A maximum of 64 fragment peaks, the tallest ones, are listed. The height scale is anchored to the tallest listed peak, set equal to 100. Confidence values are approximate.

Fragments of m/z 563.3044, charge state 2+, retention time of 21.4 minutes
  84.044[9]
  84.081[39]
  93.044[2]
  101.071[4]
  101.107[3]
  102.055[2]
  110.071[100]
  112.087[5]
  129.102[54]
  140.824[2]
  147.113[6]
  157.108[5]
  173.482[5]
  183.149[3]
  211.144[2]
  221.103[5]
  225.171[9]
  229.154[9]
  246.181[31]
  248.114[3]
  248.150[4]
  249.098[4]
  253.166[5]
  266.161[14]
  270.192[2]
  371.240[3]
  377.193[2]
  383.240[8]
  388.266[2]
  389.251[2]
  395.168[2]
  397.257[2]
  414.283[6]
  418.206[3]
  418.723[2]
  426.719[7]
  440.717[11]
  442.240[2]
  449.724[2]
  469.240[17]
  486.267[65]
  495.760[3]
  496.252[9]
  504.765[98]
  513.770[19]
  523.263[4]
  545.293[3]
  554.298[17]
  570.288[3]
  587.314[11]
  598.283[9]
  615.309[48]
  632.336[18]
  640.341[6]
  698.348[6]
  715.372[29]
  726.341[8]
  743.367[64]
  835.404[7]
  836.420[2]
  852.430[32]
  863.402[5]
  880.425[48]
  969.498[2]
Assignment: RLTDEQHKV
Match confidence: 0.99
Elemental formula: C47H80N16O16
Calculated monoisotopic mass: 1124.5938 Da
Share of listed intensity explained: 79%
Taxon: Homo sapiens
Peak identities: imm. E-H2O (84.044) | imm. K-NH3 (84.081) | imm. Q (101.071) | imm. K (101.107) | imm. E (102.055) | imm. H (110.071) | imm. R-NH3 (112.087) | y2-NH3 (229.154) | y2 (246.181) | b2-NH3 (253.166) | HK internal (266.161) | b2 (270.192) | b3 (371.240) | y3 (383.240) | EQH internal (395.168) | b7 2+ (440.717) | b4-NH3 (469.240) | b4 (486.267) | b8-H2O 2+ (495.760) | b8-NH3 2+ (496.252) | b8 2+ (504.765) | EQHK internal (523.263) | p-H2O 2+ (554.298) | a5 (587.314) | b5-NH3 (598.283) | b5 (615.309) | y5 (640.341) | a6 (715.372) | b6-NH3 (726.341) | b6 (743.367) | a7 (852.430) | b7-NH3 (863.402) | b7 (880.425) | y8 (969.498)

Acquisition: Source species: Homo sapiens. The experiment did not involve protease digestion of the sample. The peptide ions were fragmented by HCD; the mass spectrometer was Orbitrap Fusion.